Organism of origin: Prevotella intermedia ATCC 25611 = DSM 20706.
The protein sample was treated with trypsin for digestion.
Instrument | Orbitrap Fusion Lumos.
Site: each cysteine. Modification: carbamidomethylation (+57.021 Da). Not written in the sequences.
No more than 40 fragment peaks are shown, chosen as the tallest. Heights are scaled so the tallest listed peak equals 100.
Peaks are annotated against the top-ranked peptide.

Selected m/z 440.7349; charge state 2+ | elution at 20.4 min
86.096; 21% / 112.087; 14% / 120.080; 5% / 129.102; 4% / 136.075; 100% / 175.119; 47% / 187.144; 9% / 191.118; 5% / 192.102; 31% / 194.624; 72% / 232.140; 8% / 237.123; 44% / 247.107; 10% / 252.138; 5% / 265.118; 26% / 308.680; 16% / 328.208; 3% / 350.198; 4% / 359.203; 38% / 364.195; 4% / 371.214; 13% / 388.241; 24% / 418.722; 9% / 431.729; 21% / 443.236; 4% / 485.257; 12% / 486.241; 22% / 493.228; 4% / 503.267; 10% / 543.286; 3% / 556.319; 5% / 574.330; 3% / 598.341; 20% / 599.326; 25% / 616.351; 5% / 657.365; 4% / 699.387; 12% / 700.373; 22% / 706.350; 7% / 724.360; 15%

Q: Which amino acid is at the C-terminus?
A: The residue is arginine (R).

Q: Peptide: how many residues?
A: It has 7 residues.

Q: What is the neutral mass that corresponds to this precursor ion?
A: Take the m/z, subtract 1.00728, multiply what remains by 2, and you get 879.455 Da.

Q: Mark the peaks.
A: 175.119 -> y1 +R, 388.241 -> y3 +GR, 503.267 -> y4 +D, 252.138 -> y4 2+, 616.351 -> y5 +I, 308.680 -> y5 2+, 359.203 -> y6 2+ +T, 265.118 -> b2 +YT, 493.228 -> b4 +ID, 706.350 -> b6 +GR, 371.214 -> y3-NH3, 485.257 -> y4-H2O, 486.241 -> y4-NH3, 598.341 -> y5-H2O, 599.326 -> y5-NH3, 699.387 -> y6-H2O, 700.373 -> y6-NH3, 350.198 -> y6-H2O 2+, 247.107 -> b2-H2O, 237.123 -> a2, 431.729 -> prec-H2O 2+, 86.096 -> imm L/I, 112.087 -> imm R-NH3, 136.075 -> imm Y

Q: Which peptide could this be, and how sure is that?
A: YTIDGRR - 0.99

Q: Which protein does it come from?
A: Hemin-binding protein (CTM58_03705, A0A2M8TTK8), residues 624 to 630 (shared; other genes: 18).